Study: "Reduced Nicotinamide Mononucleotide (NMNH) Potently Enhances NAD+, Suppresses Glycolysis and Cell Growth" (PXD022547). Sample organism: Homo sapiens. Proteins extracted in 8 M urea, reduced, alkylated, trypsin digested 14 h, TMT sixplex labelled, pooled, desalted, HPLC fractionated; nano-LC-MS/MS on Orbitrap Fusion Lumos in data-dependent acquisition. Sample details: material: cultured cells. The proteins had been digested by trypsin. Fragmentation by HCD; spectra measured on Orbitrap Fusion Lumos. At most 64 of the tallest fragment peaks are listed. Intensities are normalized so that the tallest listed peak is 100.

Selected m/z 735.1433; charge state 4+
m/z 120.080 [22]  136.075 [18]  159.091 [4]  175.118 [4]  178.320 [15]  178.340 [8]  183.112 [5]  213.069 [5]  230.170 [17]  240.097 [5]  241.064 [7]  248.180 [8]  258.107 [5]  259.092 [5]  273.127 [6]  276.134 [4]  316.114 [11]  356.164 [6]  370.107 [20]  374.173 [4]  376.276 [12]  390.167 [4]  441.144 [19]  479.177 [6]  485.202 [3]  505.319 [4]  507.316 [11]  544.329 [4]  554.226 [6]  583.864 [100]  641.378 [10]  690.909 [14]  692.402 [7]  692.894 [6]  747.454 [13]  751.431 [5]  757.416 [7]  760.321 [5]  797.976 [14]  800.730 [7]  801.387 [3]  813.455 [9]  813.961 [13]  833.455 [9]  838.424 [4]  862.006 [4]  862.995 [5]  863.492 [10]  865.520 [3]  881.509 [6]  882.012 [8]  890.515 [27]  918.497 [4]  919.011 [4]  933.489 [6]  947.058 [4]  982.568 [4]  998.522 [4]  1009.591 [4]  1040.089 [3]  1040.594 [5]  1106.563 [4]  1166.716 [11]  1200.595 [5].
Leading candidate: (+42.01)-MVTEQEVDAIGQTLVDPK(+229.16)QPLQAR, very strong, 99%
Modified residues: acetylation on the N-terminus and a TMT 6/10/11-plex tag on K18
Chemical formula: C124[13C]4H214N33[15N]O42S
Theoretical neutral mass: 2936.5480 Da
Mass error: -1.3 ppm
Share of listed intensity explained: 47%
From protein: Deoxyhypusine hydroxylase (DOHH, Q9BU89)
Neutral mass: 2936.544 Da
Fragment annotation:
  175.118 y1 +R
  1166.716 y8
  583.864 y8^2+
  641.378 y9^2+ +D
  690.909 y10^2+ +V
  747.454 y11^2+ +L
  797.976 y12^2+ +T
  862.006 y13^2+ +Q
  890.515 y14^2+ +G
  947.058 y15^2+ +I
  982.568 y16^2+ +A
  1040.089 y17^2+ +D
  273.127 b2 +(+42.01)-MV
  374.173 b3 +T
  760.321 b6 +EQE
  881.509 y14-H2O^2+
  882.012 y14-NH3^2+
  356.164 b3-H2O
  485.202 b4-H2O
  240.097 internal EQ-H2O
  258.107 internal EQ
  230.170 whole tag
  1040.594 y17^2+ isotope